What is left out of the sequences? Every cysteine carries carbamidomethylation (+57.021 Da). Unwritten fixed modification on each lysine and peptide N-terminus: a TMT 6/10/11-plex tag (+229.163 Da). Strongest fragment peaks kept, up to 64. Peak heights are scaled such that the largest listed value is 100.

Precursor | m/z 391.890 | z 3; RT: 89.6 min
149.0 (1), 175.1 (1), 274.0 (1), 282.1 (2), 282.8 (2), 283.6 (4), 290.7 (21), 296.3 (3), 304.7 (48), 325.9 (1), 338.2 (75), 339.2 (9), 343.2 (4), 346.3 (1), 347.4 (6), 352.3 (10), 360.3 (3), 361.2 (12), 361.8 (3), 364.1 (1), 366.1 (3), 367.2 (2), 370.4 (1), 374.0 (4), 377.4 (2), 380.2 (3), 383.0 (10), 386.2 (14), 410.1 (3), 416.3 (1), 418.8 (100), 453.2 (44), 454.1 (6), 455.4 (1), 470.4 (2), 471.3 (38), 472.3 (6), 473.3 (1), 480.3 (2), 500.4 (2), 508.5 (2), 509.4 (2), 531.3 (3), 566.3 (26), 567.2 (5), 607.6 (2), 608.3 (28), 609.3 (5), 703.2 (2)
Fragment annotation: b5(2+) 418.8; y2 338.2; b3(2+) 304.7; y3 453.2; b2 471.3; b3 608.3; y4 566.3; p-H2O(3+) 386.2; b4(2+) 361.2; y5(2+) or b4-H2O(2+) 352.3; b2 13C 472.3; y3 13C 454.1; y4 13C 567.2; b3 13C 609.3; b1 343.2; y4(2+) 283.6
Proposed peptide: LQHIDYR [0.99]
Elemental formula: C50[13C]4H85N14[15N]O14
Matched intensity: 80%
Cleavages seen: 5 of 6
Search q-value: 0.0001
Peptide ends: one end was not made by the enzyme
Residues whose order the peaks leave open: Y6-R7

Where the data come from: The material is from Rattus norvegicus. Protease for the digest: trypsin. Spectra were recorded on Orbitrap Fusion Lumos using CID fragmentation. MS2 resolution: low (0.5 m/z tolerance).